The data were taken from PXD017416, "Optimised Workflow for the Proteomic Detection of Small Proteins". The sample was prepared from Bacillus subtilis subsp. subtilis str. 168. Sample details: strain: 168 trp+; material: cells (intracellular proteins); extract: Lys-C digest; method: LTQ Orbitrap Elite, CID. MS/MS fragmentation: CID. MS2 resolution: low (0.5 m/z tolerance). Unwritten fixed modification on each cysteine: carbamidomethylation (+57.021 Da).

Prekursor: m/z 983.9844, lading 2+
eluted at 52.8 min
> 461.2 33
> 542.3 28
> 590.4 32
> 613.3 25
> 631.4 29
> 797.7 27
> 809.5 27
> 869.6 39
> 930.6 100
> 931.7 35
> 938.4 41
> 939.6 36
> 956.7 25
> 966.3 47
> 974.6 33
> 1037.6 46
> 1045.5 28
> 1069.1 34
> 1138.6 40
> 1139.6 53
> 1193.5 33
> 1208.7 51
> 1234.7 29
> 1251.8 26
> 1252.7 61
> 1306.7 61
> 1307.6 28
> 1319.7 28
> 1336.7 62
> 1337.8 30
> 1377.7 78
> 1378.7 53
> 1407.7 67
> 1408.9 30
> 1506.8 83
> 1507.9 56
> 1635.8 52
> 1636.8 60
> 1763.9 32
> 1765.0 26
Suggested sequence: (+26)-VFTWAQYDRIAEEQGK 0.80
Measured neutral mass: 1965.954 Da
Assignments: y8 = 930.6 | b12 = 1506.8 | b11 = 1377.7 | y12 = 1407.7 | y11 = 1336.7 | b10 = 1306.7 | b13 M+1 = 1636.8 | b12 M+1 = 1507.9 | b11 M+1 = 1378.7 | b13 = 1635.8 | y10 = 1208.7 | b8 = 1037.6 | y8 M+1 = 931.7 | b9 = 1193.5 | y4 = 461.2 | y5 = 590.4 | b14 = 1763.9 | y12 M+1 = 1408.9 | y11 M+1 = 1337.8 | b5 = 631.4 | b4-H2O = 542.3 | b10 M+1 = 1307.6 | y9 = 1045.5 | y11-NH3 = 1319.7 | y13^2 = 797.7 | b13-H2O^2 = 809.5 | b14 M+1 = 1765.0 | b5-H2O = 613.3